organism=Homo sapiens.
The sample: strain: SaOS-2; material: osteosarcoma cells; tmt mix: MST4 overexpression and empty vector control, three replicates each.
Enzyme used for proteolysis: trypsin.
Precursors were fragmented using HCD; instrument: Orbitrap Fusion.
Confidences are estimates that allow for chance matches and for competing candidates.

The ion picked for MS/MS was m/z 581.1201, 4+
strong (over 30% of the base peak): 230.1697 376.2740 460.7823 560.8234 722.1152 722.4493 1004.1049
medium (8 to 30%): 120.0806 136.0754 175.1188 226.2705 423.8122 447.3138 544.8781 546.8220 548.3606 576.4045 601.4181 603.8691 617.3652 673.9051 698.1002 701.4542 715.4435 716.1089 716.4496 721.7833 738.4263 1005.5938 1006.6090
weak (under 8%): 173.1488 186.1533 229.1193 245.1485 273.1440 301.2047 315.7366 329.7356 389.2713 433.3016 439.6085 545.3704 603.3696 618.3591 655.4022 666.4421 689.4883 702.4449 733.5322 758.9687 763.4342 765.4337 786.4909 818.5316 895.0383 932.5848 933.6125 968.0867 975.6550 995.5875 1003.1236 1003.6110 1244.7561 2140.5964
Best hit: (tmt)-AK(tmt)FDAELLEIK(tmt)K(tmt)
Estimated probability: 0.99
Mods: a TMT 6/10/11-plex tag on the N-terminus, a TMT 6/10/11-plex tag on K2, a TMT 6/10/11-plex tag on K11 and a TMT 6/10/11-plex tag on K12
Chemical formula: C97[13C]16H189N19[15N]4O27
Precursor mass error: -1.2 ppm
Share of listed intensity explained: 39%
Bonds covered: 10 of 11
Organism: Homo sapiens
Residues whose order the peaks leave open: A5-E6
Peak identities:
- 376.2740: y1
- 733.5322: y2
- 423.8122: y3++
- 975.6550: y4
- 544.8781: y5++
- 601.4181: y6++
- 701.4542: y8++
- 758.9687: y9++
- 301.2047: b1
- 329.7356: b2++
- 460.7823: b4++
- 560.8234: b6++
- 617.3652: b7++
- 673.9051: b8++
- 738.4263: b9++
- 120.0806: F immonium
- 230.1697: tag ion